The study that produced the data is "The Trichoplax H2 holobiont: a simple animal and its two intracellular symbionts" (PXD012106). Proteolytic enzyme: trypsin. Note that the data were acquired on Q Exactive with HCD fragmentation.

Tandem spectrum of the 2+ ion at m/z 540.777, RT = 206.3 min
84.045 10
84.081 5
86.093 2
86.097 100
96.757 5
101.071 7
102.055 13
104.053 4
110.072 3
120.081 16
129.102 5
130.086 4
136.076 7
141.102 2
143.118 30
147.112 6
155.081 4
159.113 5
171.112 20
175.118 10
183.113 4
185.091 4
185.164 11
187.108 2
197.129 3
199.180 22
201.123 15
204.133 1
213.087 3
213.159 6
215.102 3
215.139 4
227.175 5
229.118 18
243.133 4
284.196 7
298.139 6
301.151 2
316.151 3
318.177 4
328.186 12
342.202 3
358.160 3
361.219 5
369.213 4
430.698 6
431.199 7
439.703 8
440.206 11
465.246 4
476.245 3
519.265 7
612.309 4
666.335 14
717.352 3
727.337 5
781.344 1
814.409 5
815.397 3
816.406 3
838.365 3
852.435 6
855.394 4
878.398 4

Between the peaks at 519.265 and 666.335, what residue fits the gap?
They sit 147.070 apart, and that matches phenylalanine (F) (residue mass 147.068).

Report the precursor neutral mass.
That works out to 1079.539 Da: (m/z − 1.00728) × 2.

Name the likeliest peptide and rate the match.
LDSVFGTWR (0.99)

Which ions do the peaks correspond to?
mz,ion
86.097,Imm-L/I
120.081,Imm-F
175.118,y(1)+
201.123,a(2)+
229.118,b(2)+
298.139,b(3)-H2O+
316.151,b(3)+
519.265,y(4)+
666.335,y(5)+
852.435,y(7)+
Likely co-fragmented peptide: AVLVDLEPGTM(ox)DSVR (3+, m/z 539.94): b(2)+ 171.112, b(3)+ 284.196, y(3)+ 361.219, y(4)+ 476.245, y(7)+ 781.344, y(8)+ 878.398